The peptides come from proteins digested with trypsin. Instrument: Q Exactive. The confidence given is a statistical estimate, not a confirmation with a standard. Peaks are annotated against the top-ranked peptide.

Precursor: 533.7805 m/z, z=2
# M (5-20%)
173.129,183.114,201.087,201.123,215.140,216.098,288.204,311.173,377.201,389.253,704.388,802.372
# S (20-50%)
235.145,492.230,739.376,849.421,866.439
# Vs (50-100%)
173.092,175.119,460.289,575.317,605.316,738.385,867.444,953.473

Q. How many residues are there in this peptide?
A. Peptide length = 9 residues.

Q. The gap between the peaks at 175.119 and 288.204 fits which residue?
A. Taking the difference yields 113.085, in agreement with leucine or isoleucine (L/I), residue mass 113.084.

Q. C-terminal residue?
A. Arginine, R.

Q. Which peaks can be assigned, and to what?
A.
175.119	y1
288.204	y2
389.253	y3
460.289	y4
575.317	y5
738.385	y6
866.439	y7
953.473	y8
201.123	b2
849.421	y7-NH3
183.114	b2-H2O
311.173	b3-H2O
173.129	a2
173.092	internal AT
215.140	internal TL
216.098	internal SQ
867.444	y7 isotope

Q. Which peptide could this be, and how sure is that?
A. ISQYDATLR
Conf.: 99%

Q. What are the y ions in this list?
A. y1, y2, y3, y4, y5, y6, y7 and y8.

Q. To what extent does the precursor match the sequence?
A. That is an error of +0.9 ppm, since the calculated m/z is 533.7800.

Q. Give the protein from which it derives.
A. Nucleoporin NSP1-like C-terminal domain-containing protein (THAPSDRAFT_5225, B8C2B6, Thalassiosira pseudonana), residues 308 to 316.

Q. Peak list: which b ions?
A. b2.